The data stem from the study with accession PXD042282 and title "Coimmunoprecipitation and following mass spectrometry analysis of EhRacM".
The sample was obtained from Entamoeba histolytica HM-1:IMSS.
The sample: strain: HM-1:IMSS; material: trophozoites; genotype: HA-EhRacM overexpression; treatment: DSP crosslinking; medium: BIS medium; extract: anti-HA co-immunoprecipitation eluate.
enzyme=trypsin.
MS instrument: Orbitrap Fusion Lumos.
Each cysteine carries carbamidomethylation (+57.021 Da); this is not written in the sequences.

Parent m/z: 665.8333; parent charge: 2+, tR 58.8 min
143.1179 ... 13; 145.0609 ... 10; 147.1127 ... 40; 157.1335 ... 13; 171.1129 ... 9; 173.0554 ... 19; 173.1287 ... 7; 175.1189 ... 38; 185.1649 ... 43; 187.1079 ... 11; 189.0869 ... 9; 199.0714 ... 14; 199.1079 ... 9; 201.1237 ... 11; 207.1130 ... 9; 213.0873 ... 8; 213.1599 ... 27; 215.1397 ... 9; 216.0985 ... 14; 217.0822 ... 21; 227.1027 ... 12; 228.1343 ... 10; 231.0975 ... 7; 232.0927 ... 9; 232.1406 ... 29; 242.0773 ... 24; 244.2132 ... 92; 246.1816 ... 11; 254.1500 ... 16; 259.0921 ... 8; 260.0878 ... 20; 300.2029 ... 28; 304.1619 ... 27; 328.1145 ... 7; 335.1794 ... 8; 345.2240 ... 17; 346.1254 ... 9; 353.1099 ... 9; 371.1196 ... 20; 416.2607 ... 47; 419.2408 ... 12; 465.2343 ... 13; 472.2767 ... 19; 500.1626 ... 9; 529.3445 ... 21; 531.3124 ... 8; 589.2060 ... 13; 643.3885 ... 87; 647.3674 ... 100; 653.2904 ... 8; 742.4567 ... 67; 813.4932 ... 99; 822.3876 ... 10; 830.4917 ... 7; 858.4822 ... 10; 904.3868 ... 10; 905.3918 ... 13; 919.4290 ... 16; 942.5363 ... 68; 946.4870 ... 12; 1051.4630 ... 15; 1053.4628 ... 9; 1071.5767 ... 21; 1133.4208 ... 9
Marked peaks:
mz,ion
143.1179,internal AV-28
145.0609,a2
171.1129,internal AV
173.0554,b2
175.1189,y1
189.0869,internal SE-28
199.0714,internal SE-18
217.0822,internal SE
228.1343,internal NI
231.0975,internal EE-28
232.0927,a3
232.1406,y2
242.0773,b3-18
259.0921,internal EE
260.0878,b3
328.1145,internal SEE-18
345.2240,y3
346.1254,internal SEE
371.1196,b4-18
416.2607,y4
500.1626,b5-18
529.3445,y5
589.2060,b6
643.3885,y6
742.4567,y7
813.4932,y8
942.5363,y9
1071.5767,y10
Likeliest peptide: N(deam)GSEEAVNIALGR
Reliability: 0.99
Elemental formula: C54H91N17O22 | Calculated monoisotopic mass: 1329.6525 Da | Mass error: -0.3 ppm | Explained intensity: 52% | Bond coverage: 11 of 12 | Precursor neutral mass: 1329.652 Da